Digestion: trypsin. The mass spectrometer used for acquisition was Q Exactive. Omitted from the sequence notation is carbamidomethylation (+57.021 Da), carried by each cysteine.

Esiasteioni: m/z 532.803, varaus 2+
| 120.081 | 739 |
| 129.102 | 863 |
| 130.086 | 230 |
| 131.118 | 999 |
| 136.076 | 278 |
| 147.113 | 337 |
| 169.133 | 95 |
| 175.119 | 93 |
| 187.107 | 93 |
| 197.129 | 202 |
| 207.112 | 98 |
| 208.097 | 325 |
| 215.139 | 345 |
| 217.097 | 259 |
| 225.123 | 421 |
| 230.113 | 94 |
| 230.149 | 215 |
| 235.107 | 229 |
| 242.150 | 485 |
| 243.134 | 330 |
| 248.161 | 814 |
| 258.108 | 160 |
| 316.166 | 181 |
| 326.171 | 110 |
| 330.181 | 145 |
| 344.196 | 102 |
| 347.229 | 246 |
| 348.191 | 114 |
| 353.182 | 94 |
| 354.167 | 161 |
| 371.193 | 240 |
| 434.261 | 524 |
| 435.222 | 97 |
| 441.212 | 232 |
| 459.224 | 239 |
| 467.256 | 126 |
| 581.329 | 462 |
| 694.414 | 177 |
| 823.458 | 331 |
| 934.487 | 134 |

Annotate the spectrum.
y(1)+ (147.113), y(2)+ (248.161), y(3)+ (347.229), y(4)+ (434.261), y(5)+ (581.329), y(6)+ (694.414), y(7)+ (823.458), b(2)+ (242.150), b(3)+ (371.193), y(1)-H2O+ (129.102), y(1)-NH3+ (130.086), y(2)-H2O+ (230.149), y(8)-NH3+ (934.487), b(2)-NH3+ (225.123), b(3)-H2O+ (353.182), b(3)-NH3+ (354.167), internal SV (187.107), internal FS-CO (207.112), internal EI-CO (215.139), internal FS-H2O (217.097), internal QE-CO (230.113), internal FS (235.107), internal EI (243.134), internal QE (258.108), internal IFS-H2O (330.181), internal IFS (348.191), internal FSVT (435.222), Imm-F (120.081)

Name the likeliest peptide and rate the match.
{"LQEIFSVTK": 0.99}

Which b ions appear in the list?
b2 and b3.